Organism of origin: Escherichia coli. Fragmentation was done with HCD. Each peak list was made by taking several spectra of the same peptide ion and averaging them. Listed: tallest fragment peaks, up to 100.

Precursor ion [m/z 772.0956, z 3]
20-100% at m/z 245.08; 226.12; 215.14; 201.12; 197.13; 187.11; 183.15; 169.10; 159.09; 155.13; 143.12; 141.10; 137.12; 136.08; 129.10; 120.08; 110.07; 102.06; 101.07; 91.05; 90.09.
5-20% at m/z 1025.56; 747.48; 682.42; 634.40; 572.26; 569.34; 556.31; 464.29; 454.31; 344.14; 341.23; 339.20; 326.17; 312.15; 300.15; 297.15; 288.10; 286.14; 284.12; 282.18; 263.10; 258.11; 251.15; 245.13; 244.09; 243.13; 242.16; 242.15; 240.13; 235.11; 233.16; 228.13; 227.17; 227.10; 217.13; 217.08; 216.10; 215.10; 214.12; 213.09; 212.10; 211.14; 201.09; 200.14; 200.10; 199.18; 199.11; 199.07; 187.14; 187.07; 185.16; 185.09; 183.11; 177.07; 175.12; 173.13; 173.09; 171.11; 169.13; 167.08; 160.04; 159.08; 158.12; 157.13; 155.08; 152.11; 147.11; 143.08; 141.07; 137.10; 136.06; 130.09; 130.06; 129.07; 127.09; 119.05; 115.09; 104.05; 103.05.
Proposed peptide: VK(+8)IDVAIADDQLDEVIDIVSK(+8)
ID confidence: 0.90
PTMs: a heavy SILAC label on K2 and a heavy SILAC label on K21 | Molecular formula: C89[13C]12H172N20[15N]4O36 | Bond coverage: 10 of 20 | Stretches of unproven order: V1-D4, V5-A6, A8-L12, D13-V15
Interpreted peaks: y1+ at 155.13, y2+ at 242.16, y3+ at 341.23, y4+ at 454.31, y5+ at 569.34, y6+ at 682.42, y9+ at 1025.56, b4+ at 464.29, b6+ at 634.40, b7+ at 747.48, y1-H2O+ at 137.12, imm(Q) at 101.07, imm(E) at 102.06